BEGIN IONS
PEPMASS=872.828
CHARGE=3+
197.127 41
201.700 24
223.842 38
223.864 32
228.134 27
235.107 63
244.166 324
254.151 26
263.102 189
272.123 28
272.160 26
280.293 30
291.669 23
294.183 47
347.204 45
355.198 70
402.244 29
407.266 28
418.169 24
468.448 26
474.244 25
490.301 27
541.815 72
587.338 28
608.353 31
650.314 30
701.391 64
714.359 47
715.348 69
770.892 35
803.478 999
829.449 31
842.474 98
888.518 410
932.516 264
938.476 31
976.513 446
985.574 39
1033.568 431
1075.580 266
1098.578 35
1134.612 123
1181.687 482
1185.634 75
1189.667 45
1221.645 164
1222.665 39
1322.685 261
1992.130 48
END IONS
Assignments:
- y(3) +TAR, 347.20
- y(7), 803.48
- y(7)++, 402.24
- y(8) +E, 932.52
- y(9) +T, 1033.57
- y(10) +T, 1134.61
- y(11) +S, 1221.65
- y(12) +T, 1322.69
- b(3) +ASL, 272.16
- b(8), 888.52
- b(9) +P, 985.57
- b(10)++ +P, 541.82
- b(11) +V, 1181.69
- b(3)-H2O, 254.15
- a(3), 244.17
- internal-PV, 197.13
- internal-PPV, 294.18
- internal-PPVI, 407.27
Rank 1: ASLFLKLDPPVITSTTEPVFITAR
Posterior probability: 99%
Monoisotopic mass: 2615.4574 Da; Backbone bonds with an ion: 12 of 23; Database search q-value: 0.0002; Taxon: Nitrososphaera viennensis; Observed mass: 2615.462 Da; Residues whose order the peaks leave open: A1-L3, F4-D8, P18-I21, T22-R24

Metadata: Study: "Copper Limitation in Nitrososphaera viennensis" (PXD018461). Sampled organism(s): Nitrososphaera viennensis EN76. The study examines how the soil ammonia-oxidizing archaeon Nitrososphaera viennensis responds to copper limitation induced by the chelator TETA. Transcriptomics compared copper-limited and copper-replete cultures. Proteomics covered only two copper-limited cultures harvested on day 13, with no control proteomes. The sample: strain: EN76; material: cells; treatment: copper limitation (TETA chelator); time: 13 days; extract: TRIzol protein extract. Proteolysis was carried out with trypsin. Run on Q Exactive Plus. Note that fragments of known charge are reported as if singly charged.